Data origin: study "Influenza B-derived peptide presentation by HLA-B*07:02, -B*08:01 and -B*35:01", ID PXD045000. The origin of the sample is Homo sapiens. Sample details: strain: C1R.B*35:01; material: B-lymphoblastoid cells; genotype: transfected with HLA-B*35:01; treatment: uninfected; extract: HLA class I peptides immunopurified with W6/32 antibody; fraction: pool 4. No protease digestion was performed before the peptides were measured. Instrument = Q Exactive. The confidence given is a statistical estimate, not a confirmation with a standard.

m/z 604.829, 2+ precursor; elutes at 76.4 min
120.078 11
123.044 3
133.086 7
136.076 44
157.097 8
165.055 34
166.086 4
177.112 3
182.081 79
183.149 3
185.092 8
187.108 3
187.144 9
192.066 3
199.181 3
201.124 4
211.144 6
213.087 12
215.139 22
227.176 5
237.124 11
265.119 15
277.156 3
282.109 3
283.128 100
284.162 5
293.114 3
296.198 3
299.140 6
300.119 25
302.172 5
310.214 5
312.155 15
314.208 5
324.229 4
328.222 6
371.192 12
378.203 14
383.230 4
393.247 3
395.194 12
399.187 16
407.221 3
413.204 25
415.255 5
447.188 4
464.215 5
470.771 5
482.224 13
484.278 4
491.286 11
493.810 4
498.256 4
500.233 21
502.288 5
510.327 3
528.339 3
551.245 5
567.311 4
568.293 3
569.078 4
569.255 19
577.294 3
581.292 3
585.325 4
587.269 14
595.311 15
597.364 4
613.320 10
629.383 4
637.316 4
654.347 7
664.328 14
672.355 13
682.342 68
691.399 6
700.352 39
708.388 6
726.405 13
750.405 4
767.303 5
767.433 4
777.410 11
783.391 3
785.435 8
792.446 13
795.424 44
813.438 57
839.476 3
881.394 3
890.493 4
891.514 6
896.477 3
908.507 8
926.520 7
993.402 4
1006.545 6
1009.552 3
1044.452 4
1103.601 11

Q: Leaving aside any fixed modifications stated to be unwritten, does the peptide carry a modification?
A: No reportable modification.

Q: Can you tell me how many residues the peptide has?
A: It has 11 residues.

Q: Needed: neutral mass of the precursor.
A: By the relation M = (m/z − 1.00728) × 2, M is 1207.643 Da.

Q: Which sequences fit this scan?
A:
1) SPDVTSILLTY | 99%

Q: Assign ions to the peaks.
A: 182.081 y1, 283.128 y2, 185.092 b2, 300.119 b3, 399.187 b4, 500.233 b5, 587.269 b6, 700.352 b7, 813.438 b8, 926.520 b9, 265.119 y2-H2O, 378.203 y3-H2O, 491.286 y4-H2O, 691.399 y6-H2O, 792.446 y7-H2O, 891.514 y8-H2O, 1006.545 y9-H2O, 1103.601 y10-H2O, 282.109 b3-H2O, 482.224 b5-H2O, 569.255 b6-H2O, 682.342 b7-H2O, 795.424 b8-H2O, 908.507 b9-H2O, 1009.552 b10-H2O, 157.097 a2, 371.192 a4, 672.355 a7, 785.435 a8, 187.144 int. LT-CO, 199.181 int. IL-CO, 201.124 int. VT, 213.087 int. PD, 215.139 int. LT, 227.176 int. IL, 284.162 int. TSI-H2O, 296.198 int. SIL-H2O, 302.172 int. TSI, 310.214 int. LLT-H2O, 312.155 int. PDV, 314.208 int. SIL, 328.222 int. LLT, 413.204 int. PDVT, 415.255 int. TSIL, 613.320 int. PDVTSI, 136.076 Y immonium

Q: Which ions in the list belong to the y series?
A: y1 and y2.